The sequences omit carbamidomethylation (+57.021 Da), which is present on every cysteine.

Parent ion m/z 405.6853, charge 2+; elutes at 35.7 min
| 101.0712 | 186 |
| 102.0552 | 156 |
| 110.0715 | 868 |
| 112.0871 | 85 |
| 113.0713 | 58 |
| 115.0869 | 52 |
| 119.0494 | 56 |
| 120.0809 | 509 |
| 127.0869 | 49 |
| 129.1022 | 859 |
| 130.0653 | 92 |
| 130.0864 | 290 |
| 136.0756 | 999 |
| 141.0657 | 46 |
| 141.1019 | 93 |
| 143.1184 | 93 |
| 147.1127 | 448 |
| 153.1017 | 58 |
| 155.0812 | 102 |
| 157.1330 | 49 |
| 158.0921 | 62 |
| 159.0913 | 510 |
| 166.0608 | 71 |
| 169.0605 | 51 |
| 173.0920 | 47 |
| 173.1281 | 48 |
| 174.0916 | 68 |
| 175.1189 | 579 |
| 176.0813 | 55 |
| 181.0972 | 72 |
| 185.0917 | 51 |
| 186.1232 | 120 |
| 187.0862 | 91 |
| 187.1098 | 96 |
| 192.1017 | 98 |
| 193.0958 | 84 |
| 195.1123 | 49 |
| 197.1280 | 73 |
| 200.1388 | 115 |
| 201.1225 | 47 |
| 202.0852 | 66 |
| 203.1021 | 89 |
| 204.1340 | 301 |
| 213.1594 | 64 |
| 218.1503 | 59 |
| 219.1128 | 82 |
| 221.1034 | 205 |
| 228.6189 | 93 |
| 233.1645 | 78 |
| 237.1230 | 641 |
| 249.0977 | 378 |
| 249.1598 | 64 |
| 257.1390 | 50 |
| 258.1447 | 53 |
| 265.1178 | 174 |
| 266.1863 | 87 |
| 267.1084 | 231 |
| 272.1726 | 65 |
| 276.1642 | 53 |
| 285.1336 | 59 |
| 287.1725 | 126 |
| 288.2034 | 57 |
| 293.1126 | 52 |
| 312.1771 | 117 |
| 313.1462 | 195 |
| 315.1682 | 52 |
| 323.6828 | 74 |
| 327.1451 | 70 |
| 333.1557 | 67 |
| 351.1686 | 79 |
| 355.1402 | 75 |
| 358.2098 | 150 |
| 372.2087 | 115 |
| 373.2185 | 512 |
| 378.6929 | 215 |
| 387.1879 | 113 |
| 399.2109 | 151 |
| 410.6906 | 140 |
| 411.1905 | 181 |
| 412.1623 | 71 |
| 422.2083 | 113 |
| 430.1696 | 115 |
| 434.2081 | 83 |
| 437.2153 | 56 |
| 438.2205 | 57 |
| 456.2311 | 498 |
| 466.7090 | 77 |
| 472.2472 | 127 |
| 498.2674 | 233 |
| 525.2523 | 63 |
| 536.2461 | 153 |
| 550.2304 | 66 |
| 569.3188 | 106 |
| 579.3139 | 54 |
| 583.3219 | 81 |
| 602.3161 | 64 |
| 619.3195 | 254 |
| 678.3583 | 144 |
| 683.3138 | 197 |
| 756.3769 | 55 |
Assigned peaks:
ion	m/z
imm. Q	101.07
imm. H	110.07
imm. R-NH3	112.09
a2	141.07
y1-NH3	158.09
imm. W	159.09
b2	169.06
y1	175.12
y4^2	228.62
y2	312.18
y5-NH3^2	313.15
a3	327.15
b3	355.14
y3	399.21
b4	412.16
y4-H2O	438.22
y4	456.23
ID: [Gln->pyro-Glu]-QGWGSHR
Certainty: confident
Chemical formula: C35H47N13O10
Calculated mass: 809.3569 Da
Explained intensity: 24%
Bonds covered: 5 of 6
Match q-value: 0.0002
Source protein: Bone marrow stromal antigen 2 (Bst2, Q8R2Q8)
Species: Mus musculus
Measured neutral mass: 809.356 Da
Order not shown by the fragments: Q1-G2

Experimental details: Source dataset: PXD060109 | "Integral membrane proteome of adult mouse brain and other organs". The sample derives from Mus musculus. Recorded for this sample: genotype: wild type; material: lung; extract: integral membrane fraction (carbonate-extracted); time: adult. The digesting enzyme was trypsin.